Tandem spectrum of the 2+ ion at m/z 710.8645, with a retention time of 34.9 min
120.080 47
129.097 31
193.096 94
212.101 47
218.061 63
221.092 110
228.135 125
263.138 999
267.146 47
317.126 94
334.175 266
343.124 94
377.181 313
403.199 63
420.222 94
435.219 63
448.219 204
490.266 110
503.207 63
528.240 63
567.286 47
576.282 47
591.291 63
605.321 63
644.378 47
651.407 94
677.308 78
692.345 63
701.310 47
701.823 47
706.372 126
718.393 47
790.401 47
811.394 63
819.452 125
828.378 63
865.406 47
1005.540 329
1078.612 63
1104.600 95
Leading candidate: GC[Carbamidomethyl]VVWITGLSGSGK
ID confidence: 0.99
Alternatives: nothing close
Modifications: carbamidomethylation on C2
Elemental formula: C62H101N17O19S
Mass error: -2.5 ppm
Explained intensity: 21%
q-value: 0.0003
Measured neutral mass: 1419.714 Da
Order not shown by the fragments: G1-C2, G8-L9, S10-K14
Ion assignments:
mz,ion
1005.540,y10
706.372,y8
819.452,y9
1104.600,y11
317.126,b3
218.061,b2
435.219,y5
605.321,y7

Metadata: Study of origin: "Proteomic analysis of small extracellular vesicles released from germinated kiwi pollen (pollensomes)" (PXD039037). Source species: Actinidia chinensis. Recorded for this sample: material: extracellular vesicles from pollen; treatment: germinated pollen; medium: germination medium (10% sucrose, boric acid, calcium nitrate). Digestion was done with trypsin. Instrument used: TripleTOF 6600.